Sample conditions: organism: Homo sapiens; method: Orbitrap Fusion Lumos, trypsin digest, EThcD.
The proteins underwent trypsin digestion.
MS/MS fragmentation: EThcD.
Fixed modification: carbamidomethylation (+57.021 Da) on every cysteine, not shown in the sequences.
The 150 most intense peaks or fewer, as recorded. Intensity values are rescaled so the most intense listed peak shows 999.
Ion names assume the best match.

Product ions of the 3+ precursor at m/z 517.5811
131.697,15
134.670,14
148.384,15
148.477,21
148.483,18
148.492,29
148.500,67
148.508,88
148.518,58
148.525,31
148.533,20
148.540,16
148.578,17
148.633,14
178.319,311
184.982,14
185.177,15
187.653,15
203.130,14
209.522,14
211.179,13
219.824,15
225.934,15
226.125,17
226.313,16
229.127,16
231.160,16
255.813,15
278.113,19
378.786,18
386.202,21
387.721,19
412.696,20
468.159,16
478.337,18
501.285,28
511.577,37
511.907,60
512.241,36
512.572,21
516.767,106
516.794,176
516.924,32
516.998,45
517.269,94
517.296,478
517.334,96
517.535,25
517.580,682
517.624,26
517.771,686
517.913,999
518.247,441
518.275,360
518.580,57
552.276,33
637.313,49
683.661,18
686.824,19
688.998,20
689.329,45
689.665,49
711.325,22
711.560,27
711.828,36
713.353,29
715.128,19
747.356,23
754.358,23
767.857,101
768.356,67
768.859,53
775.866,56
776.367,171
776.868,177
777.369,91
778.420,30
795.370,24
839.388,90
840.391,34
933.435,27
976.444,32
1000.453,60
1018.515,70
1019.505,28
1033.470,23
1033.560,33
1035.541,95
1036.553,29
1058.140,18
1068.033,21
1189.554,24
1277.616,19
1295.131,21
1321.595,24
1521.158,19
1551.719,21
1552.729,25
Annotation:
  278.11 b2
  511.58 p-H2O^3
  511.91 p-NH3^3
  512.24 p-NH3^3 isotope
  512.57 p-NH3^3 2nd isotope
  517.58 p^3
  517.91 p^3 isotope
  518.25 p^3 2nd isotope
  518.58 p^3 3rd isotope
  552.28 c5
  637.31 y13^2
  711.33 c14^2
  711.83 c14^2 isotope
  713.35 z7
  775.87 p^2
  839.39 c8
  840.39 c8 isotope
  976.44 c9
  1000.45 z10
  1033.47 c10
  1189.55 c12
Interpretation: YNGSISAEHGVGMTK (99%)
Mods: none
Monoisotopic mass: 1549.7195 Da
Backbone bonds with an ion: 7 of 14